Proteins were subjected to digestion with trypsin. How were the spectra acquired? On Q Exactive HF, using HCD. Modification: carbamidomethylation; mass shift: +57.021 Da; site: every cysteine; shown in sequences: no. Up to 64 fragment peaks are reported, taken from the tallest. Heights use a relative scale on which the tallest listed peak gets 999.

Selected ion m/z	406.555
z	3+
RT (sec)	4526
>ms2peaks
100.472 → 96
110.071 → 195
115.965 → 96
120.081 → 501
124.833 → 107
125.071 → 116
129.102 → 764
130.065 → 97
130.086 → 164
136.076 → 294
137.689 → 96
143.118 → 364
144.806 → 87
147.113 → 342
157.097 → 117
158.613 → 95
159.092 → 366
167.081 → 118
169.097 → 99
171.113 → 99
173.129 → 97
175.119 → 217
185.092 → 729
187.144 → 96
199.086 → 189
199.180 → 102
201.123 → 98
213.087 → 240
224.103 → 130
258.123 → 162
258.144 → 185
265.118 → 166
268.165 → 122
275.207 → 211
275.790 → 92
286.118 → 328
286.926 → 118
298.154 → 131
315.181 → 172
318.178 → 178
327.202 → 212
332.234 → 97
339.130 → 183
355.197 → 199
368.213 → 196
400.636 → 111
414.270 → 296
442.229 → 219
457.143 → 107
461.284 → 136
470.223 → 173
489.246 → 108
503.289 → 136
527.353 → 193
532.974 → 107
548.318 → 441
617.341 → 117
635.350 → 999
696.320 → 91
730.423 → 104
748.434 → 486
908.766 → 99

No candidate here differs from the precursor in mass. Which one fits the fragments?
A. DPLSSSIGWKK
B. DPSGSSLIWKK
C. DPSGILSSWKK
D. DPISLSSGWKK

C, which is DPSGILSSWKK. The b and y ion matches total 5 for A, 5 for B, 10 for C and 5 for D.

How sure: 99%
Assigned peaks: 635.350 [y5] | 129.102 [y1-H2O] | 185.092 [a2] | 748.434 [y6] | 548.318 [y4] | 159.092 [Imm-W] | 147.113 [y1] | 213.087 [b2] | 442.229 [a5] | 275.207 [y2] | 355.197 [internal-PSGI] | 368.213 [y10 3+] | 258.144 [internal-SGI] | 339.130 [b4-H2O] | 318.178 [y5 2+] | 470.223 [b5] | 130.086 [y1-NH3] | 503.289 [y9 2+] | 461.284 [y3] | 617.341 [y5-H2O] | 489.246 [internal-SSWK] | 730.423 [y6-H2O]